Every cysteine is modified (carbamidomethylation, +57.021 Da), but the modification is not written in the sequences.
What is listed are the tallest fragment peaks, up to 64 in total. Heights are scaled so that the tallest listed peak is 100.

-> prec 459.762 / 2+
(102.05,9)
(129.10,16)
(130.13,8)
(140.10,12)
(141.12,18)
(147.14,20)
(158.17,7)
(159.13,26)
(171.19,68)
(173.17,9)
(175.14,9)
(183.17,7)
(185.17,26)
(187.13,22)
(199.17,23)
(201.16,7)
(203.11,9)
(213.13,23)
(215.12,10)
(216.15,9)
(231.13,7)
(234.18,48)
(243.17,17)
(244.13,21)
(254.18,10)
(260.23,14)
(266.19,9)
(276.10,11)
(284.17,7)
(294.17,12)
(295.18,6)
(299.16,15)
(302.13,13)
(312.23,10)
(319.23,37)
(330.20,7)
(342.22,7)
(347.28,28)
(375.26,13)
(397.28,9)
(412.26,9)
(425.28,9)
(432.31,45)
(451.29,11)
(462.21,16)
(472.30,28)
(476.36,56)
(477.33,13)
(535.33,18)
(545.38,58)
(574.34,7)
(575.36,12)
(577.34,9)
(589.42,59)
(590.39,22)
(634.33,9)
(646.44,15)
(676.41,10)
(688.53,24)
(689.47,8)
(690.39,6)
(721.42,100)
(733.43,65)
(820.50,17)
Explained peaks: 147.14: y1 | 234.18: y2 | 347.28: y3 | 476.36: y4 | 589.42: y5 | 688.53: y6 | 231.13: b2 | 330.20: b3 | 213.13: b2-18 | 312.23: b3-18 | 425.28: b4-18 | 102.05: a1 | 203.11: a2 | 302.13: a3 | 477.33: y4 M+1 | 590.39: y5 M+1 | 689.47: y6 M+1
Rank 1: ETVIEISK
Confidence in the match: 99%
Modifications: none
Molecular formula: C40H71N9O15
Intensity explained: 29%
Backbone bonds with an ion: 6 of 7
From protein: FeS assembly protein SufB (Nmar_0495, A9A1A5)
Protein's organism: Nitrosopumilus maritimus
Measured neutral mass: 917.509 Da

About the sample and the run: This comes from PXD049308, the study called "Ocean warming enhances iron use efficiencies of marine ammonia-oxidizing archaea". The sample was obtained from Nitrosopumilus maritimus SCM1. Experimental condition: strain: SCM1; material: whole cells; medium: trace metal clean medium with 1 mM ammonia. Enzyme: trypsin. Instrument | Orbitrap Fusion. Expect fragment mass errors of up to 0.5 m/z.